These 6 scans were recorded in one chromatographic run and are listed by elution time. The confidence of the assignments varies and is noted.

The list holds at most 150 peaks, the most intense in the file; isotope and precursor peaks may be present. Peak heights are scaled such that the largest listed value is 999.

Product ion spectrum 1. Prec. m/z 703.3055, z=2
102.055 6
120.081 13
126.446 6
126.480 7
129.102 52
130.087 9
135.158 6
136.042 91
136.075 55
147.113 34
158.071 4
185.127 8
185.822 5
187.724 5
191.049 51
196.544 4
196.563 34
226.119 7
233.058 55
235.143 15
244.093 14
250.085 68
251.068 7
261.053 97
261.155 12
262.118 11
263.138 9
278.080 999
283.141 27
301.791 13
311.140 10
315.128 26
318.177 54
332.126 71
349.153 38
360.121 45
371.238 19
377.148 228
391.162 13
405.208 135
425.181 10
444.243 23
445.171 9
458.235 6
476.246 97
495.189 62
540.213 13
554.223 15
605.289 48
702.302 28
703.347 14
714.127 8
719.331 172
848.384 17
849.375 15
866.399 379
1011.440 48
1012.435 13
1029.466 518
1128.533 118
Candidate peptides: {"M(diox)NVYFNEASGNK": 0.85}
Protein match: Tubulin beta chain (SMACR_00640, A0A8S8ZB69); Location: 1-12; Precursor neutral mass: 1404.596 Da
Peak assignments: 278.080 [b2], 1029.466 [y9], 866.399 [y8], 377.148 [b3], 719.331 [y7], 405.208 [y4], 1128.533 [y10], 261.053 [b2-NH3], 476.246 [y5], 136.042 [a1], 250.085 [a2], 136.075 [imm(Y)], 318.177 [y3], 129.102 [y1-H2O], 1011.440 [y9-H2O], 605.289 [y6], 360.121 [b3-NH3], 349.153 [a3], 147.113 [y1], 315.128 [internal NEA], 848.384 [y8-H2O], 849.375 [y8-NH3], 554.223 [internal YFNE], 235.143 [internal VY-CO], 244.093 [internal NE], 120.081 [imm(F)], 1012.435 [y9-H2O isotope], 391.162 [internal FNE], 540.213 [b4], 261.155 [y2], 262.118 [internal FN], 425.181 [internal YFN], 311.140 [internal YF], 130.087 [y1-NH3], 263.138 [internal VY], 458.235 [y5-H2O], 102.055 [imm(E)]

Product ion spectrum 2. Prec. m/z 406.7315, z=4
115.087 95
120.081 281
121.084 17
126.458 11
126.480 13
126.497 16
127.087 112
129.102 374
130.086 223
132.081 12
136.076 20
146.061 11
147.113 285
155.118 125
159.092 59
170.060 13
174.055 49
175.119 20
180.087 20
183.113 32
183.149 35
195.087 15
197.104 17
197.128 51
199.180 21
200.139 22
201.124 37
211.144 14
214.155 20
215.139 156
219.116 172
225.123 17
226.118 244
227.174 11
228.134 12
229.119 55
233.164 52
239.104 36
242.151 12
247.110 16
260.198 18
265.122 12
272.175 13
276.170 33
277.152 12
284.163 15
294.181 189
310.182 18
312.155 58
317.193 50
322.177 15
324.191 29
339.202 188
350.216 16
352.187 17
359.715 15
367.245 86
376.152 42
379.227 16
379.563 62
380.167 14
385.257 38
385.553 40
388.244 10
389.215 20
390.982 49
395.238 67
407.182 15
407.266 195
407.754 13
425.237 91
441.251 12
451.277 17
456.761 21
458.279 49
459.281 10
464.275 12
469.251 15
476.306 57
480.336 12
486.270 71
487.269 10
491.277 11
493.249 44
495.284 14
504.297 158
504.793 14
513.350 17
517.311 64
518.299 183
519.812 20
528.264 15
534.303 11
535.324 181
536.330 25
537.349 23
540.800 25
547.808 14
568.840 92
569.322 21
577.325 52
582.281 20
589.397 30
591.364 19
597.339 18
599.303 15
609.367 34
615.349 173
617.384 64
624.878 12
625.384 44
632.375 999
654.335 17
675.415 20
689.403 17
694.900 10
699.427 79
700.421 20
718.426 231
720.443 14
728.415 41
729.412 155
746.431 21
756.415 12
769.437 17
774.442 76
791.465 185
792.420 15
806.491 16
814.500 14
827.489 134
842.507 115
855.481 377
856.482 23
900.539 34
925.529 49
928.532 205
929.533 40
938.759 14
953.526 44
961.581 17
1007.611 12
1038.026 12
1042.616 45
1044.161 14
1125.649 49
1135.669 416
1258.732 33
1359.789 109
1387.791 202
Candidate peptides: {"M(ox)VELPLRHPQLFK": 0.99}
Protein match: CDC48 protein (SMACR_00109, A0A8S8ZNS3); Location: 239-251; Precursor neutral mass: 1622.897 Da; Cleavage: one end was not made by the enzyme
Peak assignments: 632.375 [y5], 1135.669 [y9], 855.481 [b7], 129.102 [y1-H2O], 147.113 [y1], 120.081 [imm(F)], 226.118 [internal PQ], 130.086 [y1-NH3], 928.532 [b8-CH4SO], 294.181 [y2], 339.202 [internal PQL], 518.299 [y4-NH3], 535.324 [y4], 615.349 [y5-NH3], 219.116 [a2], 729.412 [internal PLRHPQ], 1359.789 [y11-H2O], 425.237 [b4-CH4SO], 367.245 [internal PLR], 486.270 [internal PQLF], 517.311 [y4-H2O], 312.155 [b3-CH4SO], 229.119 [internal VE], 925.529 [y7], 376.152 [b3], 929.533 [b8-CH4SO isotope], 201.124 [internal VE-CO], 183.149 [internal LP-CO], 276.170 [y2-H2O], 183.113 [b2-CH4SO], 536.330 [y4 isotope], 856.482 [b7 isotope], 389.215 [internal QLF], 214.155 [internal QL-CO], 519.812 [y8^2+], 769.437 [y6], 121.084 [imm(F) isotope], 689.403 [y11^2+], 379.227 [y9^3+], 247.110 [b2], 211.144 [internal LP], 242.151 [internal QL], 624.878 [y10^2+], 277.152 [y2-NH3], 487.269 [internal PQLF isotope]

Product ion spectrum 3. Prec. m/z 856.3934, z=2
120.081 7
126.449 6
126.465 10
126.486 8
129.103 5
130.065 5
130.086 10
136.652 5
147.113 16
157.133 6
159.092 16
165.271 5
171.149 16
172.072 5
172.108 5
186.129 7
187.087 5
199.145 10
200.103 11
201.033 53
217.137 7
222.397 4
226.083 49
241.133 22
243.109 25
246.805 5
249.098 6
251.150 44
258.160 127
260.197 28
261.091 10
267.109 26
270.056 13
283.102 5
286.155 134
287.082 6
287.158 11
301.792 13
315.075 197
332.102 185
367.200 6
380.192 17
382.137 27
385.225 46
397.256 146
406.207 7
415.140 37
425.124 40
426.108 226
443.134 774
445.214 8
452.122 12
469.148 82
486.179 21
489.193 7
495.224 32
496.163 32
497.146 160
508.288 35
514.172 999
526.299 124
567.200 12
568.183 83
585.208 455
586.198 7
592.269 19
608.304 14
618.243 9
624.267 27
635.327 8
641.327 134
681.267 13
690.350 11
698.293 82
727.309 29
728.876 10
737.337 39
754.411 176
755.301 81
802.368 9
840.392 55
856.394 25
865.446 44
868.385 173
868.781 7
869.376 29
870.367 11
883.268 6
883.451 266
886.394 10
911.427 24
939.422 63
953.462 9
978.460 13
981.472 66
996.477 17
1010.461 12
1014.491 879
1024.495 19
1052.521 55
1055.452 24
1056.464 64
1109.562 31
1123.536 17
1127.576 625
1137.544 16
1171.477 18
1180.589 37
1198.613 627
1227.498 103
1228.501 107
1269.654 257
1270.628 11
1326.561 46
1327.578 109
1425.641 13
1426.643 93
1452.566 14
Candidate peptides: {"C(pyrocam)GNQAAIMEIDEHLK": 0.75}
Precursor neutral mass: 1710.772 Da
Peak assignments: 514.172 [b5], 1014.491 [y8], 443.134 [b4], 1198.613 [y10], 1127.576 [y9], 585.208 [b6], 883.451 [y7], 1269.654 [y11], 426.108 [b4-NH3], 315.075 [b3], 754.411 [y6], 497.146 [b5-NH3], 397.256 [y3], 641.327 [y5], 526.299 [y4], 568.183 [b6-NH3], 698.293 [b7], 201.033 [b2], 251.150 [internal HL], 865.446 [y7-H2O], 425.124 [b4-H2O], 415.140 [a4], 508.288 [y4-H2O], 496.163 [b5-H2O], 1109.562 [y9-H2O], 260.197 [y2], 382.137 [internal DEH], 267.109 [internal EH], 243.109 [internal NQ], 856.394 [precursor^2+], 486.179 [a5], 996.477 [y8-H2O], 380.192 [internal EHL], 147.113 [y1], 681.267 [b7-NH3], 567.200 [b6-H2O], 690.350 [y12-H2O^2+], 200.103 [internal QA], 130.086 [y1-NH3], 261.091 [internal ME], 445.214 [internal AIME], 635.327 [y11^2+], 287.082 [a3], 249.098 [internal EH-H2O], 172.108 [internal QA-CO], 172.072 [internal GN], 129.103 [y1-H2O]

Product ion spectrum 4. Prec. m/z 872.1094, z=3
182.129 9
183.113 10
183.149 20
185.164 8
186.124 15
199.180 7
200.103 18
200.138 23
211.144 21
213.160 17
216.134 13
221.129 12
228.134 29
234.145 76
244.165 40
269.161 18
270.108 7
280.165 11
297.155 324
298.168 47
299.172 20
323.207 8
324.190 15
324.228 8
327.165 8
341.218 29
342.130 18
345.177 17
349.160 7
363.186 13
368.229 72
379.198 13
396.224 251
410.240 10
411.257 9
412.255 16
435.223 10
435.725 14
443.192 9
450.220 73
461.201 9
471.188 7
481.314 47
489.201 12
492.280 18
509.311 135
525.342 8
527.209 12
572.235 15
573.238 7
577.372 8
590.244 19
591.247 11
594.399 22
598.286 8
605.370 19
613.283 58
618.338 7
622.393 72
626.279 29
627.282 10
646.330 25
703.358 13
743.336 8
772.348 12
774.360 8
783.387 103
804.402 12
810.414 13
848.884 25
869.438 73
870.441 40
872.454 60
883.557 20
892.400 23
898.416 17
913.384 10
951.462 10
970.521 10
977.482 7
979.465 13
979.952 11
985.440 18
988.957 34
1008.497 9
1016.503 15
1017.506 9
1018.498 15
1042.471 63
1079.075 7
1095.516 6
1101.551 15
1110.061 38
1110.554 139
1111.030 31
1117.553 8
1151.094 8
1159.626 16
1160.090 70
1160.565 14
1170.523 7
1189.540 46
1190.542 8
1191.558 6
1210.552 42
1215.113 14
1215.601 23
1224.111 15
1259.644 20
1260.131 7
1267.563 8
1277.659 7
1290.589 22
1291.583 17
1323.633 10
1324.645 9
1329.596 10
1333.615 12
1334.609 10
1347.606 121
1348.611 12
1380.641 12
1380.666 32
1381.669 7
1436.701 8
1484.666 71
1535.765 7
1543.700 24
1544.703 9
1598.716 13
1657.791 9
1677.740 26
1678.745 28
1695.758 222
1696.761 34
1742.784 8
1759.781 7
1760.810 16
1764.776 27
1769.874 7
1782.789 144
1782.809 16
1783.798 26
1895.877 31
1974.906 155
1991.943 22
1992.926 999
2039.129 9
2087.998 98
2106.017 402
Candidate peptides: {"PAQVILPLSPNHGTFGSDGLYSESK": 0.99}
Protein match: Fatty acid synthase subunit alpha (SMACR_00841, A0A8S8ZM27); Location: 344-368; Precursor neutral mass: 2613.306 Da
Peak assignments: 1992.926 [y19], 2106.017 [y20], 297.155 [b3], 396.224 [b4], 1695.758 [y16], 1974.906 [y19-H2O], 1782.789 [y17], 509.311 [b5], 1347.606 [y13], 783.387 [y7], 2087.998 [y20-H2O], 234.145 [y2], 450.220 [y4], 368.229 [a4], 622.393 [b6], 1484.666 [y14], 1042.471 [y10], 613.283 [y5], 481.314 [a5], 1189.540 [y11], 1110.061 [y21^2+], 1696.761 [y16 isotope], 1895.877 [y18], 228.134 [internal QV], 341.218 [internal QVI], 1678.745 [y16-H2O isotope], 1764.776 [y17-H2O], 1783.798 [y17 isotope], 1677.740 [y16-H2O], 646.330 [internal PLSPNH], 200.138 [internal QV-CO], 594.399 [a6], 1290.589 [y12], 211.144 [internal LP], 299.172 [internal AQV], 183.149 [internal LP-CO], 605.370 [b6-NH3], 200.103 [internal AQ], 985.440 [y9], 492.280 [b5-NH3], 269.161 [a3], 213.160 [internal VI], 1291.583 [y12 isotope], 898.416 [y8], 345.177 [y3-H2O], 412.255 [internal AQVI], 1101.551 [y21-NH3^2+], 1215.113 [y23-NH3^2+], 379.198 [b4-NH3], 363.186 [y3], 216.134 [y2-H2O], 1598.716 [y15], 1348.611 [y13 isotope], 1329.596 [y13-H2O], 411.257 [internal LPLS], 324.228 [internal ILP], 185.164 [internal VI-CO], 1190.542 [y11 isotope], 349.160 [internal PNH]

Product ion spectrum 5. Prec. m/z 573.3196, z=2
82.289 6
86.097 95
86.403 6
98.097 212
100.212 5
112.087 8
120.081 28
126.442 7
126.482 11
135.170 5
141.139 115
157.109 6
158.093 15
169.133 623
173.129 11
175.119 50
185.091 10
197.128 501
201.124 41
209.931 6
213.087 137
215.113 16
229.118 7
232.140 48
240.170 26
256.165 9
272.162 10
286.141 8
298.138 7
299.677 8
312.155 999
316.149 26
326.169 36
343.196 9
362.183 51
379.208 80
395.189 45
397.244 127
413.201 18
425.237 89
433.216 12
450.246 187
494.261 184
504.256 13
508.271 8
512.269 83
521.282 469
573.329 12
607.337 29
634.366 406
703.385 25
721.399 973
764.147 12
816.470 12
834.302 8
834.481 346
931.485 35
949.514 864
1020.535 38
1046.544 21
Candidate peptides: {"(+26)-VADLSLAAFGR": 0.85}
Protein match: Adenosylhomocysteinase (SMACR_03032, A0A8S8ZTV9); Location: 10-20; Precursor neutral mass: 1144.625 Da
Peak assignments: 312.155 [b3], 721.399 [y7], 949.514 [y9], 169.133 [a2], 197.128 [b2], 521.282 [y5], 634.366 [y6], 834.481 [y8], 98.097 [a1], 450.246 [y4], 494.261 [b5-H2O], 397.244 [a4], 86.097 [imm(L/I)], 425.237 [b4], 512.269 [b5], 379.208 [y3], 362.183 [y3-NH3], 175.119 [y1], 232.140 [y2], 201.124 [internal LS], 120.081 [imm(F)], 316.149 [internal DLS], 703.385 [y7-H2O], 215.113 [y2-NH3], 158.093 [y1-NH3], 504.256 [y5-NH3], 433.216 [y4-NH3], 816.470 [y8-H2O], 173.129 [internal LS-CO], 272.162 [internal SLA], 256.165 [internal LAA], 343.196 [internal SLAA], 112.087 [imm(R-NH3)], 229.118 [internal DL], 298.138 [internal DLS-H2O], 157.109 [y1-H2O]

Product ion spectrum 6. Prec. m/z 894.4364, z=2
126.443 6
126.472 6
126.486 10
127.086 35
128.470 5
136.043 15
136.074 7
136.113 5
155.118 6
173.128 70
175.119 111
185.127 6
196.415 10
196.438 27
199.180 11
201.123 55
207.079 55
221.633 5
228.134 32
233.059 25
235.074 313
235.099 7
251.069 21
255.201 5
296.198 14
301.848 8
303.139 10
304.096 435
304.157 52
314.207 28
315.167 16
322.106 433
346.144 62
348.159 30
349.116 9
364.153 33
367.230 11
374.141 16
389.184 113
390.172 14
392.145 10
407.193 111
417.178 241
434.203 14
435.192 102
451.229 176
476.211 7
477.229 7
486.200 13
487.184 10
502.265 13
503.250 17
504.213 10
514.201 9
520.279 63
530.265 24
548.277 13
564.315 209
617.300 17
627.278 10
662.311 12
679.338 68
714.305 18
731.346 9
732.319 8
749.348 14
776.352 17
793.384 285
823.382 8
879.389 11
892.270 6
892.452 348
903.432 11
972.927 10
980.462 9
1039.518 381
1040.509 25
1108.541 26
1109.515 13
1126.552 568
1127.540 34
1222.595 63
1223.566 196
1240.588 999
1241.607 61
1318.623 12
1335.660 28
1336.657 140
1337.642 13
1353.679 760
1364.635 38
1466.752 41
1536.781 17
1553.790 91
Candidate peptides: {"AM(diox)SILNSFVNDIFER": 0.85}
Precursor neutral mass: 1786.858 Da
Peak assignments: 1240.588 [y10], 1353.679 [y11], 1126.552 [y9], 304.096 [b3-H2O], 322.106 [b3], 1039.518 [y8], 892.452 [y7], 235.074 [b2], 793.384 [y6], 417.178 [b4-H2O], 564.315 [y4], 1223.566 [y10-NH3], 451.229 [y3], 1336.657 [y11-NH3], 407.193 [a4], 175.119 [y1], 435.192 [b4], 1553.790 [y13], 173.128 [internal SI-CO], 679.338 [y5], 520.279 [a5], 1222.595 [y10-H2O], 346.144 [internal M(diox)SI-H2O], 207.079 [a2], 201.123 [internal SI], 304.157 [y2], 1466.752 [y12], 364.153 [internal M(diox)SI], 228.134 [internal LN], 314.207 [internal SIL], 1335.660 [y11-H2O], 1108.541 [y9-H2O], 233.059 [internal M(diox)S-H2O], 530.265 [b5-H2O], 251.069 [internal M(diox)S], 1536.781 [y13-NH3], 776.352 [y6-NH3], 315.167 [internal LNS], 434.203 [y3-NH3], 296.198 [internal SIL-H2O], 749.348 [b7], 1337.642 [b12], 548.277 [b5], 1109.515 [b10], 662.311 [b6], 879.389 [b8-NH3], 731.346 [b7-H2O], 732.319 [b7-NH3], 476.211 [internal FVND]

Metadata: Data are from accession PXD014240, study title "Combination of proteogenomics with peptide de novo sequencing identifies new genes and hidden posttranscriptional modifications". The sample derives from Sordaria macrospora. Recorded for this sample: strain: R19027 (wild type); genotype: wild type; genome: PRJNA391581; material: mycelium; time: 7 days; medium: BMM liquid medium; method: trypsin digestion, pH 8. Proteolysis: trypsin.